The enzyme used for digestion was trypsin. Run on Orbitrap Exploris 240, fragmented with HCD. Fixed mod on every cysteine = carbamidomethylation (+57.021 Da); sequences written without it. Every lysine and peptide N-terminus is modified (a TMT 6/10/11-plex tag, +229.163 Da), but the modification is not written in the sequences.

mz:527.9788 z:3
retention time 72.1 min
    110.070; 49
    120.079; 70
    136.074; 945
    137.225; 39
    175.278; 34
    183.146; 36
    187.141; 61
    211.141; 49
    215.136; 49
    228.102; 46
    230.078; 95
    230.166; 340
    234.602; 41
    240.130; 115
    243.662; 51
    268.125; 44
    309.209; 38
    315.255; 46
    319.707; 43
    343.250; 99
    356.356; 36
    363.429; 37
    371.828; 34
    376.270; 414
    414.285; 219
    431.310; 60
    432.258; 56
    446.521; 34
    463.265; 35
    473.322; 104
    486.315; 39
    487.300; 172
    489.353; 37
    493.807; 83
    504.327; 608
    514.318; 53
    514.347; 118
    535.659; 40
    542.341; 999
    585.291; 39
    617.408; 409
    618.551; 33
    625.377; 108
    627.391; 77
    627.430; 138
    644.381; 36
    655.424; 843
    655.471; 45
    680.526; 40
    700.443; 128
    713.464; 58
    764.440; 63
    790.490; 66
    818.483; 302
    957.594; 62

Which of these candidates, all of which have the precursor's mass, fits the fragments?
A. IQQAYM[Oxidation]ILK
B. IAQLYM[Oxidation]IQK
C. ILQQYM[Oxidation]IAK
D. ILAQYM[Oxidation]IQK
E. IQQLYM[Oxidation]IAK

Choose B, IAQLYM[Oxidation]IQK. Matches among the b and y ions: 3 for A, 10 for B, 2 for C, 8 for D and 2 for E.

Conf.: 99%
Fragment assignments:
y1: 376.270
y2: 504.327
y3: 617.408
y3++: 309.209
y4: 764.440
b1: 343.250
b2: 414.285
b3: 542.341
b4: 655.424
b5: 818.483
y2-H2O: 486.315
y2-NH3: 487.300
y4-CH4SO: 700.443
a1: 315.255
a3: 514.347
a4: 627.430
a5: 790.490
immonium Y: 136.074
tag ion: 230.166